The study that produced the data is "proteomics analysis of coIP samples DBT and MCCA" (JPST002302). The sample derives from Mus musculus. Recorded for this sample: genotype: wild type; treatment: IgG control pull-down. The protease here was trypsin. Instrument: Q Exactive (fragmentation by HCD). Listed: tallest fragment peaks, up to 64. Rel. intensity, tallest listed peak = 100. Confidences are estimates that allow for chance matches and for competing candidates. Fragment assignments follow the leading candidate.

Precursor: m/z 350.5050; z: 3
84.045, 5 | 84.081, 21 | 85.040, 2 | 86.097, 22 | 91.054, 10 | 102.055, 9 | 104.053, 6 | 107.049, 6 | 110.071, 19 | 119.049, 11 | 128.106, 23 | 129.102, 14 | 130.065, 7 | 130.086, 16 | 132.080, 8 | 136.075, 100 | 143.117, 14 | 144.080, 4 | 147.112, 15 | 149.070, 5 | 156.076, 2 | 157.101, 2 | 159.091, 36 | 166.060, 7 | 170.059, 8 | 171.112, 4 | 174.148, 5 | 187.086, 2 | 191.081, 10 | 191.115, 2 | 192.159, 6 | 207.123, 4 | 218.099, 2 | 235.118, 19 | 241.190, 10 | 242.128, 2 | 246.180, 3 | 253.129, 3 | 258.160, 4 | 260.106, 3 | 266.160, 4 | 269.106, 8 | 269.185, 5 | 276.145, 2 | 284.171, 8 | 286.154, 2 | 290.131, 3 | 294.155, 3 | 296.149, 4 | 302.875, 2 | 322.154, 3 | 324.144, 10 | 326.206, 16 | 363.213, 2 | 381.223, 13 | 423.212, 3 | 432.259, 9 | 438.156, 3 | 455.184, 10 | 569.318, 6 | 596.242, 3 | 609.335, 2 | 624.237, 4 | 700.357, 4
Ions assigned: y1 (147.112), y2 (246.180), y3 (432.259), y4 (569.318), y5 (700.357), y6+++ (296.149), y1-H2O (129.102), y1-NH3 (130.086), a2 (322.154), HWV internal (423.212), WMH internal (455.184), immonium K-NH3 (84.081), immonium M (104.053), immonium H (110.071), immonium Y (136.075), immonium W (159.091)
Top hit: YWMHWVK
Confidence: confident, 98%
Chemical formula: C53H68N12O9S; Calculated mass: 1048.4953 Da; Error: -2.0 ppm; Share of listed intensity explained: 47%; Bonds covered: 6 of 6; Order not fixed by the main ion series: none